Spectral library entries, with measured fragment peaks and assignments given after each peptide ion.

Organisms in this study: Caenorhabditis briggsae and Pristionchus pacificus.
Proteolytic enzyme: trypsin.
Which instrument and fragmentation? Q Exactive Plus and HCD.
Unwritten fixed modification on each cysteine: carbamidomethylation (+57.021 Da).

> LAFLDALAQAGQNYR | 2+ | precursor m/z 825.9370
> 120.081,100 = imm. F
> 129.102,16
> 136.076,40 = imm. Y
> 147.113,22
> 157.134,13 = a(2)
> 173.129,14
> 175.119,29 = y(1)
> 185.129,37 = b(2)
> 185.165,14
> 197.129,21
> 199.181,35
> 201.124,23
> 211.144,14
> 212.102,13
> 215.139,40
> 227.175,77
> 228.135,14
> 233.165,13
> 243.134,18
> 244.165,18
> 249.161,15
> 261.158,14
> 277.155,22
> 287.175,17
> 289.119,13
> 332.197,44 = b(3)
> 340.261,52
> 349.184,23
> 390.239,22
> 447.227,19 = internal AFLD
> 461.277,16
> 470.334,37
> 475.330,13
> 503.324,37
> 514.299,14
> 518.263,18
> 560.311,14 = b(5)
> 574.360,19
> 592.303,35
> 631.345,22 = b(6)
> 633.403,15
> 637.303,45 = y(5)
> 646.828,15
> 663.343,59
> 702.386,17
> 708.346,45 = y(6)
> 776.432,34
> 803.422,18
> 819.394,13
> 836.402,50 = y(7)
> 877.474,31
> 878.450,21
> 907.443,94 = y(8)
> 961.572,19
> 964.509,85
> 1020.516,41 = y(9)
> 1035.545,100
> 1091.552,33 = y(10)
> 1092.570,13
> 1108.630,20
> 1148.636,37
> 1206.589,50 = y(11)
> 1311.696,32
> 1319.680,16 = y(12)
Posterior probability: 0.99

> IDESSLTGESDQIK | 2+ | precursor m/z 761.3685
> 129.102,6 = y(1)-H2O
> 130.086,6 = y(1)-NH3
> 147.113,13 = y(1)
> 173.129,3
> 175.120,3
> 183.113,7
> 201.123,24 = a(2)
> 217.082,8 = internal ES
> 229.118,52 = b(2)
> 245.077,17 = internal DE
> 260.196,7 = y(2)
> 270.146,5
> 286.105,5 = internal ESS-H2O
> 288.204,4
> 304.115,4 = internal ESS
> 314.096,6 = internal DES-H2O
> 330.167,4 = a(3)
> 332.109,17 = internal DES
> 358.161,24 = b(3)
> 371.193,4
> 381.179,3
> 383.121,5
> 388.255,7 = y(3)
> 399.189,6
> 400.175,4
> 401.130,7
> 427.183,6 = b(4)-H2O
> 445.193,9 = b(4)
> 486.223,4
> 496.204,7
> 503.285,5 = y(4)
> 514.216,20 = b(5)-H2O
> 530.275,3 = y(10)-H2O++
> 532.224,9 = b(5)
> 590.314,19 = y(5)
> 597.257,4
> 599.306,4
> 615.265,6
> 617.318,3 = a(6)
> 627.304,4 = b(6)-H2O
> 629.305,4
> 633.275,4
> 645.312,4 = b(6)
> 651.325,5
> 653.334,4
> 695.829,3
> 719.359,10 = y(6)
> 728.352,5 = b(7)-H2O
> 746.356,4 = b(7)
> 750.389,9
> 752.362,13 = precursor-H2O++
> 776.379,79 = y(7)
> 859.418,4 = y(8)-H2O
> 877.426,100 = y(8)
> 936.483,7
> 990.512,31 = y(9)
> 1037.537,5
> 1059.534,5 = y(10)-H2O
> 1077.546,37 = y(10)
> 1164.578,35 = y(11)
> 1195.603,6
> 1275.610,4 = y(12)-H2O
> 1293.618,15 = y(12)
> 1408.648,16 = y(13)
Posterior probability: 0.99